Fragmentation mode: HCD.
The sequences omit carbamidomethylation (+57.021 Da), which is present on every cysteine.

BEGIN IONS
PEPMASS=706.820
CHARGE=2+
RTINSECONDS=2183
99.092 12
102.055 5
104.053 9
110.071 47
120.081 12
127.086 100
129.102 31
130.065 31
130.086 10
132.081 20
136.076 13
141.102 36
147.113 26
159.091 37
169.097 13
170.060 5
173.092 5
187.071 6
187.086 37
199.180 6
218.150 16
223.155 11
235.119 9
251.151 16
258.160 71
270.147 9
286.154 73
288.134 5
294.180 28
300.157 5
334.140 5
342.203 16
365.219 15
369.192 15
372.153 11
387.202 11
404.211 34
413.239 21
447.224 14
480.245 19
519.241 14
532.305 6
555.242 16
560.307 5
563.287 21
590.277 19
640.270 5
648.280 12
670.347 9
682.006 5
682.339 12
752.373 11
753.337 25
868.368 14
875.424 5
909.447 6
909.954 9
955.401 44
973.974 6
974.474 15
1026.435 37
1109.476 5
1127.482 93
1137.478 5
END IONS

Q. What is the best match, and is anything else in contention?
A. VWTASDYADGEAK [confident]

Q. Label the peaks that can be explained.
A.
y11 1127.482
b2 286.154
a2 258.160
y9 955.401
W immonium 159.091
y10 1026.435
y4 404.211
y1-H2O 129.102
y1 147.113
y7 753.337
y6 590.277
y2 218.150
y11-H2O^2 555.242
b3-H2O 369.192
y5 519.241
y8 868.368
Y immonium 136.076
y12-H2O^2 648.280
b3 387.202
y1-NH3 130.086
int(AD) 187.071
E immonium 102.055
y11-H2O 1109.476
int(TA) 173.092
int(WT) 288.134

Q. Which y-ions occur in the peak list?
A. y1, y2, y4, y5, y6, y7, y8, y9, y10 and y11.

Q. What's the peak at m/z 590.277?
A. Peak at m/z 590.277, assigned y6: the last 6 residues (ADGEAK), charge 1+.